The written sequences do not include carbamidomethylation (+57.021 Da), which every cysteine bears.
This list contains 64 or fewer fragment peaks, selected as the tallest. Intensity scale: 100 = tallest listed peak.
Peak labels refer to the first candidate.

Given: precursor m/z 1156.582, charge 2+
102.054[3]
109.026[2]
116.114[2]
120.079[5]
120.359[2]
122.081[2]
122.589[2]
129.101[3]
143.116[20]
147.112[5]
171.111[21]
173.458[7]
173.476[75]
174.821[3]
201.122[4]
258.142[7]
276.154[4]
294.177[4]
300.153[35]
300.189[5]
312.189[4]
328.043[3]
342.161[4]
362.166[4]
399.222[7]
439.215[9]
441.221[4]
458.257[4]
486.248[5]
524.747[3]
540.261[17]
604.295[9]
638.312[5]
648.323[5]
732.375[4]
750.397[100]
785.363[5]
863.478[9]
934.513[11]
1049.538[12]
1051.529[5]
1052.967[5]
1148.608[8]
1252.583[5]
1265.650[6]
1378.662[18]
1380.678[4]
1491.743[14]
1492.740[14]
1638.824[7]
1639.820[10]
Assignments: y6 = 750.397, b3 = 300.153, b2 = 171.111, a2 = 143.116, y12 = 1378.662, y4 = 540.261, y13 13C = 1492.740, y13 = 1491.743, y9 = 1049.538, y8 = 934.513, y14 13C = 1639.820, y3 = 439.215, internal PLTYE = 604.295, y7 = 863.478, y10 = 1148.608, y14 = 1638.824, y2-H2O = 258.142, b4 = 399.222, b5 = 486.248, y1 = 147.112, imm(F) = 120.079, internal PLT = 312.189, y2 = 276.154, a5 = 458.257, internal PLT-H2O = 294.177, y1-H2O = 129.101, imm(E) = 102.054
Putative IDs:
#1 GLEVSSTFLDDVDALPLTYEK | 0.99
PTMs: none
Elemental formula: C104H162N22O37
Calculated mass: 2311.1471 Da
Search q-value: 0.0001
Stretches of unproven order: G1-L2, S6-T7, P16-L17

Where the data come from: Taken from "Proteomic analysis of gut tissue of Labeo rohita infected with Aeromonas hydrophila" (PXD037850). This one is from Labeo rohita. Proteomic comparison of intestine tissue of Labeo rohita (rohu) infected with Aeromonas hydrophila versus PBS-injected controls, sampled 48 hours after challenge. Label-free discovery proteomics on four pooled samples per group, with targeted SRM validation. The sample: material: intestine tissue; treatment: vehicle (PBS injection); time: 48 hours post infection. Cleavage enzyme: trypsin. Tandem mass spectra were obtained on Orbitrap Fusion by means of HCD fragmentation.